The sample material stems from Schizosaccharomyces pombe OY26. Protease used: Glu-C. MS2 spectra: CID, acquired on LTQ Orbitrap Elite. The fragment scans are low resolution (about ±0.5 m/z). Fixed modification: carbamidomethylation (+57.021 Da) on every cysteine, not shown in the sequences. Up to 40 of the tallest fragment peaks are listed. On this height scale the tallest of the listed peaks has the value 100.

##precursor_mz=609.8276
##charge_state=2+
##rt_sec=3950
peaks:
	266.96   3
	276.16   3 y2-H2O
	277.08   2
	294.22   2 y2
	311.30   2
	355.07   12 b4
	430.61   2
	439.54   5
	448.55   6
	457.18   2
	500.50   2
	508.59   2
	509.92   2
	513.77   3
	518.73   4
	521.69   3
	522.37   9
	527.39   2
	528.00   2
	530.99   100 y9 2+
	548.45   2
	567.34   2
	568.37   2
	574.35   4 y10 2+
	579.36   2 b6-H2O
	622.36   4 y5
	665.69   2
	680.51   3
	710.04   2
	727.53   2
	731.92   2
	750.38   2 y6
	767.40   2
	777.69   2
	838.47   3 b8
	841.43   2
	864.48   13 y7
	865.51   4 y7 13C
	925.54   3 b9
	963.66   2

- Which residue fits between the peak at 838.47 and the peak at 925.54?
  The match is serine (S): gap 87.07, residue mass 87.03.

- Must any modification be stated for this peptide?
  None to report.

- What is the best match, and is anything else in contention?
  1) ASPVNQKLSQF, probability 99%

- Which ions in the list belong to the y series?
  y2, y5, y6, y7, y9 and y10.

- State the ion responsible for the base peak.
  The signal at m/z 530.99 corresponds to y9 2+, namely the last 9 residues (PVNQKLSQF), charge 2+.

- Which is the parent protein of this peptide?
  Large ribosomal subunit protein uL13B (rpl1601, O42991), residues 185 to 195.